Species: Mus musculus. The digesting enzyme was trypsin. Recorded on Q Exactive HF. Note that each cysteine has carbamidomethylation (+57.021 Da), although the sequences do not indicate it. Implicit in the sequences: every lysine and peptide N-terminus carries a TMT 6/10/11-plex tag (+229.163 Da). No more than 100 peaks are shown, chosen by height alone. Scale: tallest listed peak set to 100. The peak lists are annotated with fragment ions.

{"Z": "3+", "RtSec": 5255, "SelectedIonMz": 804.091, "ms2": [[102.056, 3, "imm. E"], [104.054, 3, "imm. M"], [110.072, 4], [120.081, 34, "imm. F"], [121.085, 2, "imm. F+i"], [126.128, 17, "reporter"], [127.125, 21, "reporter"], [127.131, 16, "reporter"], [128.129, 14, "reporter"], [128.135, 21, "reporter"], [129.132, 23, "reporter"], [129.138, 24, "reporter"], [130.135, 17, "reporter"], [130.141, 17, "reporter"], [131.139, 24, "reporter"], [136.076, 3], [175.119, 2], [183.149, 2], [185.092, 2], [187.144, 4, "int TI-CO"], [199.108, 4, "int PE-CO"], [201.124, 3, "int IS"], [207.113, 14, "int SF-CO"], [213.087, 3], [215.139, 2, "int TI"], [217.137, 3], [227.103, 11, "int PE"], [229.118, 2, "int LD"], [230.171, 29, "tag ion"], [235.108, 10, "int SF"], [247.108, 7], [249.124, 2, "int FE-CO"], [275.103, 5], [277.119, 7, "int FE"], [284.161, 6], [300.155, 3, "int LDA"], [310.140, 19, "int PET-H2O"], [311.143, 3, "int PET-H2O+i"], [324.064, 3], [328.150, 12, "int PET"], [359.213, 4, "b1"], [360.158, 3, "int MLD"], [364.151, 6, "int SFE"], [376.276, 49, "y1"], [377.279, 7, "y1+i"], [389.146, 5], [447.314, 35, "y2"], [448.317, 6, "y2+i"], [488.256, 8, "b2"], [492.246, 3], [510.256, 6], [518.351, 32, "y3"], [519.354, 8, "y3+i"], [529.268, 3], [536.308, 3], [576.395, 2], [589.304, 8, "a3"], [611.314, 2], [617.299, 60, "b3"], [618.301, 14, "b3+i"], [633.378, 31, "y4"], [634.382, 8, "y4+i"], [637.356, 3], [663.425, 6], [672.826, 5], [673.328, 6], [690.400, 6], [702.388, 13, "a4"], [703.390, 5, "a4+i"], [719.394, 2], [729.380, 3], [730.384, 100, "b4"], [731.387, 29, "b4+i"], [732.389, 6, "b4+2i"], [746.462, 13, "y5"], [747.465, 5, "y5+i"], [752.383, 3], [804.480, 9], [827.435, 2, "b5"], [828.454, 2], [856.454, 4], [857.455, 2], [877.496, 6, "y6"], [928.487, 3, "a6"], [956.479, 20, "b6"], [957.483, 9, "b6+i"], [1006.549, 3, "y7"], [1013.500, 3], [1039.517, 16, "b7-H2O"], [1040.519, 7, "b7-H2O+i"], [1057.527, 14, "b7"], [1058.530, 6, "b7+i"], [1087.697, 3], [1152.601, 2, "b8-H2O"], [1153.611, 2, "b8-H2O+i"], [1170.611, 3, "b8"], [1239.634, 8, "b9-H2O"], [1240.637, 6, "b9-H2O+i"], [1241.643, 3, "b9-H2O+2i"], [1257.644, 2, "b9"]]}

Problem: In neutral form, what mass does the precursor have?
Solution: Result 2409.251 Da; calc: (m/z − 1.00728) × 3.

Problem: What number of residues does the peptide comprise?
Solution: 17 residues long.

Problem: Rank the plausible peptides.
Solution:
1. EEEIPETISFEMLDAAK (prob. 99%)

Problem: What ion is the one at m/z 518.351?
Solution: m/z 518.351 is y3: the last 3 residues (AAK), charge 1+.

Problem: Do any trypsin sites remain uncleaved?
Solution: Missed cleavages: none.

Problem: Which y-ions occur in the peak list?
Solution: y1, y2, y3, y4, y5, y6 and y7.

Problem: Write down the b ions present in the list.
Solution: b1, b2, b3, b4, b5, b6, b7, b8 and b9.